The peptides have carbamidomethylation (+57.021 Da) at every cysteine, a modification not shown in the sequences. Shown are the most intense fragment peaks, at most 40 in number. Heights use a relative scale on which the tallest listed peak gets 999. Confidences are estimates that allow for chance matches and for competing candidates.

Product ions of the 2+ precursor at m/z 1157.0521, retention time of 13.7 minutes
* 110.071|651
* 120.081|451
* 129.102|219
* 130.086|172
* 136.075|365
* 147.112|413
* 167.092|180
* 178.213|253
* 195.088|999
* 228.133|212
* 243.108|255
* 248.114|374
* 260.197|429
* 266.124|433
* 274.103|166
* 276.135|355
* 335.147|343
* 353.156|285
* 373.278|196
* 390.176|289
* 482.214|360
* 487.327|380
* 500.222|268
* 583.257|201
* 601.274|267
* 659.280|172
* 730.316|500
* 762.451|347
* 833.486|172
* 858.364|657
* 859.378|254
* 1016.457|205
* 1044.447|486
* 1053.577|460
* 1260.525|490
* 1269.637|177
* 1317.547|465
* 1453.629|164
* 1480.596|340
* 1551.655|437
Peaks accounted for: imm. H at 110.071, imm. F at 120.081, y1-H2O at 129.102, y1-NH3 at 130.086, imm. Y at 136.075, y1 at 147.112, a2 at 167.092, b2 at 195.088, int(NL) at 228.133, int(QN) at 243.108, b3-H2O at 248.114, y2 at 260.197, b3 at 266.124, int(TDG) at 274.103, int(FQ) at 276.135, b4-H2O at 335.147, b4 at 353.156, y3 at 373.278, int(FQN) at 390.176, b5-H2O at 482.214, y4 at 487.327, b5 at 500.222, b6-H2O at 583.257, b6 at 601.274, b12 2+ at 659.280, b7 at 730.316, y6 at 762.451, y7 at 833.486, b8 at 858.364, a9 at 1016.457, b9 at 1044.447, y9 at 1053.577, b11 at 1260.525, y11 at 1269.637, b12 at 1317.547, b13 at 1480.596, b14 at 1551.655
ID: HGASFTEQWTDGYAFQNLIK (99%)
Calculated monoisotopic mass: 2312.0862 Da
Intensity explained: 95%

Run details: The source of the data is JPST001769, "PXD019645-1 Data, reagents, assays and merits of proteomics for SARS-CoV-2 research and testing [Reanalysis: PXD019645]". Digestion enzyme: trypsin. Instrument: Orbitrap Fusion Lumos.